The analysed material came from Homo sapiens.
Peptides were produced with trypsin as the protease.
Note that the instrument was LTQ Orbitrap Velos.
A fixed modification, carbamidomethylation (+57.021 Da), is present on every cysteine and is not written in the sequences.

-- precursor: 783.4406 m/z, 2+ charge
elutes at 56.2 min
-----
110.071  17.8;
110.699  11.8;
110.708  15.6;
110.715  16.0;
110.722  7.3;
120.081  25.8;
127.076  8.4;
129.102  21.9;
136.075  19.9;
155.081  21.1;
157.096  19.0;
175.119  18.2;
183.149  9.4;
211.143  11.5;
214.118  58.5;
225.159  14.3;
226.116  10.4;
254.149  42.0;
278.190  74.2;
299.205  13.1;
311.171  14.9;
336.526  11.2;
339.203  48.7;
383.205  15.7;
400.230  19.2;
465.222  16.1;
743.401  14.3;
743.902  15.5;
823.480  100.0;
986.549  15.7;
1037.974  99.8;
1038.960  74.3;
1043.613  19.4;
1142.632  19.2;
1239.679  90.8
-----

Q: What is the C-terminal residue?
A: Arginine, R.

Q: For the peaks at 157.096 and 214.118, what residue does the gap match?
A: The spacing of 57.022 matches glycine (G), whose residue mass is 57.021.

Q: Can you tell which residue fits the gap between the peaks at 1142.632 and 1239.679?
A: That is a gap of 97.047, so it matches proline (P) (residue mass 97.053).

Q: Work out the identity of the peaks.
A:
  129.102 a2
  136.075 Y immonium
  155.081 int PG
  157.096 b2
  175.119 y1
  183.149 int LP-CO
  211.143 int LP
  214.118 b3
  254.149 int PGV
  311.171 int PGGV
  339.203 int LPGA
  383.205 y4-NH3
  400.230 y4
  743.401 b8
  823.480 y9
  986.549 y10
  1142.632 y12
  1239.679 y13

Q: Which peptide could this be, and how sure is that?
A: GVGLPGVYPGGVLPGAR - 0.99

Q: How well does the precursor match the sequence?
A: The theoretical value, m/z 783.4436, yields a relative error of -3.8 ppm.